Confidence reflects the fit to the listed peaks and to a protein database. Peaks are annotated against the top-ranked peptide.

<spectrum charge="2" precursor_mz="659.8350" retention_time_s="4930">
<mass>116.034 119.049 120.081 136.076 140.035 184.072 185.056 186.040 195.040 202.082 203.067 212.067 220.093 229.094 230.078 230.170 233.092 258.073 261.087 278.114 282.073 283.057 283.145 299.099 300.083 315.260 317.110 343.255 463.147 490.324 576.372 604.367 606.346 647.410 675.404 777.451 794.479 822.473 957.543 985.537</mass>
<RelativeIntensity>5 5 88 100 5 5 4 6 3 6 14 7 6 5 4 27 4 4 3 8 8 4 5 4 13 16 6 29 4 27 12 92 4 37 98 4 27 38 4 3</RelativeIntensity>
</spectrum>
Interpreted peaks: 220.09 (y2+ +NS), 343.26 (b1+ +[+229.1629]-I), 490.32 (b2+ +F), 604.37 (b3+ +N), 675.40 (b4+ +A), 822.47 (b5+ +F), 985.54 (b6+ +Y), 202.08 (y2-H2O+), 203.07 (y2-NH3+), 317.11 (y3-NH3+), 315.26 (a1+), 576.37 (a3+), 647.41 (a4+), 794.48 (a5+), 957.54 (a6+), 229.09 (NN internal), 278.11 (YN internal), 120.08 (F immonium), 136.08 (Y immonium), 230.17 (tag ion)
ID: [+229.1629]-IFNAFYNNS, probability 99%
Monoisotopic mass: 1317.6556 Da | Error: -0.1 ppm | Intensity explained: 87% | Precursor neutral mass: 1317.655 Da | Order taken from the database: N8-S9

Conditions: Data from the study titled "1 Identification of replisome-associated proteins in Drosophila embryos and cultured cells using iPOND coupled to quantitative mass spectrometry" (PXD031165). The sample under study is from Drosophila melanogaster. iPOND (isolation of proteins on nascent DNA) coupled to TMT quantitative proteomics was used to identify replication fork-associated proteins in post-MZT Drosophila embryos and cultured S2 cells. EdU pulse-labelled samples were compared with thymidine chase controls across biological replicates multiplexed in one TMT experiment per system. Experimental condition: extract: iPOND streptavidin pull-down of EdU-labelled nascent chromatin; multiplexed conditions: EdU pulse and thymidine chase replicates. The enzyme used for digestion was trypsin. Fragmentation by HCD.